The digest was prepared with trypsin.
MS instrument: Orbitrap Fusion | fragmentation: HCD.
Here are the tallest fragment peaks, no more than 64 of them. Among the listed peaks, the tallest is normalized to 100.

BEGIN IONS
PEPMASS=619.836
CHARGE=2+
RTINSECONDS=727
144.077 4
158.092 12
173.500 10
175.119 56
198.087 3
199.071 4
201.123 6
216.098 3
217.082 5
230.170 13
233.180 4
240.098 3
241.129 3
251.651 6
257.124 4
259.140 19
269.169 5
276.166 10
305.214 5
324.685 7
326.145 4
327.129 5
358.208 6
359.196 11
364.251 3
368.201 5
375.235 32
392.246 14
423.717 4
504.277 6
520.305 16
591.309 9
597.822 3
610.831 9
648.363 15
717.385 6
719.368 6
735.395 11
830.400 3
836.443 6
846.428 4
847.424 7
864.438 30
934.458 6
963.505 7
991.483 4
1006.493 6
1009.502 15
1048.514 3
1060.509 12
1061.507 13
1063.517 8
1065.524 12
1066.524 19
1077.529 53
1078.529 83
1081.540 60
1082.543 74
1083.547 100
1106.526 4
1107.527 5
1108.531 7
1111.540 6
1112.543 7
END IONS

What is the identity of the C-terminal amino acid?
Arginine (R)

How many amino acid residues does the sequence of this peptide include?
8 residues long.

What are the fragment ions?
175.119 y1, 276.166 y2, 375.235 y3, 504.277 y4, 591.309 y5, 719.368 y6, 847.424 y7, 392.246 b1, 520.305 b2, 648.363 b3, 735.395 b4, 864.438 b5, 963.505 b6, 158.092 y1-NH3, 259.140 y2-NH3, 358.208 y3-NH3, 830.400 y7-NH3, 717.385 b4-H2O, 846.428 b5-H2O, 364.251 a1, 836.443 a5, 610.831 precursor-H2O²⁺, 305.214 cleaved tag

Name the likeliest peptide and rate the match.
- (tmtpro)-SQQSEVTR | 99%

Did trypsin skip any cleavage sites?
None.

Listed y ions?
y1, y2, y3, y4, y5, y6 and y7.